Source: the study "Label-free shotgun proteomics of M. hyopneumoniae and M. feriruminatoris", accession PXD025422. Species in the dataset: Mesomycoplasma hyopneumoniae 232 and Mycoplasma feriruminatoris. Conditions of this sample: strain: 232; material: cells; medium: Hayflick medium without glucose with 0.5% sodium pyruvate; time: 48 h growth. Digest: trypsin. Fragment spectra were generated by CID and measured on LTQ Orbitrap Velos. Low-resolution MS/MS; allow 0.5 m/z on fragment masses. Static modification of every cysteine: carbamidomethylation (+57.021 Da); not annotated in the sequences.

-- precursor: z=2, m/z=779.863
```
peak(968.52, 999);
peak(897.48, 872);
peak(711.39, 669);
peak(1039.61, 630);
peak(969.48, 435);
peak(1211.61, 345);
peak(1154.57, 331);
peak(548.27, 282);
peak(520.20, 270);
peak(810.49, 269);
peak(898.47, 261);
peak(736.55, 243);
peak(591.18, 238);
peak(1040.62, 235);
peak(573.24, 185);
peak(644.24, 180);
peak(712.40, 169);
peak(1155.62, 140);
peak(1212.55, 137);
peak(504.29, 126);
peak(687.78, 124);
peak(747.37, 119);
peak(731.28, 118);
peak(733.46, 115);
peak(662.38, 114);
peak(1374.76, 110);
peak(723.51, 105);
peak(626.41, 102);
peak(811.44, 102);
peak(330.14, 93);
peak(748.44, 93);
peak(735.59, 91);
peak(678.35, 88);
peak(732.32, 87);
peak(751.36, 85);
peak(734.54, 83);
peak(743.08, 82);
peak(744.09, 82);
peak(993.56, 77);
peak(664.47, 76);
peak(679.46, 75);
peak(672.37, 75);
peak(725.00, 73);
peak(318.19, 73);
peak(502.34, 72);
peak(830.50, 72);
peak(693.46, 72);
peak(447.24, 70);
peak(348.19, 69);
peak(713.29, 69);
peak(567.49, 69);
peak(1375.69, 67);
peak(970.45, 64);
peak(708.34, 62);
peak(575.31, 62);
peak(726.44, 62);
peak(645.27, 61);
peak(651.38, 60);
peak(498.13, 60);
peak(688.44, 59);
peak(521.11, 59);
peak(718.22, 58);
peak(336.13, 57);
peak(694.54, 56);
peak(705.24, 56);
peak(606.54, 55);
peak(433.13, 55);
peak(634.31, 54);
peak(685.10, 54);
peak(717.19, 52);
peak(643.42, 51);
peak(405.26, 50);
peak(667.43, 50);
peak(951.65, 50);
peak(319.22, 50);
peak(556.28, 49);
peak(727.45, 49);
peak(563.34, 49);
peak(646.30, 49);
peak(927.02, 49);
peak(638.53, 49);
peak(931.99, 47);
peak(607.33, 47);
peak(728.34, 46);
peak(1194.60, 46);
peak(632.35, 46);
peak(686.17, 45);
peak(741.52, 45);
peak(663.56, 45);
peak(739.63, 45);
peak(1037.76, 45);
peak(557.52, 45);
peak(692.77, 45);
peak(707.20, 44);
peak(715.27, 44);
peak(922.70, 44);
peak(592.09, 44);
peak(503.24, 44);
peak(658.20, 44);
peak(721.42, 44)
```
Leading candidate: SPYGN(+0.98)AASVYTQSGR
Estimated probability: 99%
Chemical formula: C66H99N19O25
Theoretical neutral mass: 1557.7060 Da
Intensity explained: 68%
Backbone bonds with an ion: 12 of 14
Source protein: methylmalonate-semialdehyde dehydrogenase (CoA acylating) (mmsA, Q601P8)
Position in protein: 404-418
Neutral mass: 1557.711 Da
Order not shown by the fragments: S13-R15
Peaks accounted for: y3 +SGR at 319.22 | y4 +Q at 447.24 | y5 +T at 548.27 | y6 +Y at 711.39 | y7 +V at 810.49 | y8 +S at 897.48 | y9 +A at 968.52 | y10 +A at 1039.61 | y11 +N(+0.98) at 1154.57 | y12 +G at 1211.61 | y13 +Y at 1374.76 | y13++ at 687.78 | y14++ +P at 736.55 | b3 +SPY at 348.19 | b4 +G at 405.26 | b5 +N(+0.98) at 520.20 | b6 +A at 591.18 | b7 +A at 662.38 | y6-H2O at 693.46 | y12-NH3 at 1194.60 | b3-H2O at 330.14 | b6-H2O at 573.24 | b7-H2O at 644.24 | b8-H2O at 731.28 | b9-H2O at 830.50 | b10-H2O at 993.56 | a6 at 563.34 | a7 at 634.31 | b5 isotope at 521.11 | b6 isotope at 592.09 | b7 isotope at 663.56 | y6 isotope at 712.40 | y7 isotope at 811.44 | y8 isotope at 898.47 | y9 isotope at 969.48 | y10 isotope at 1040.62 | y11 isotope at 1155.62 | y12 isotope at 1212.55 | y13 isotope at 1375.69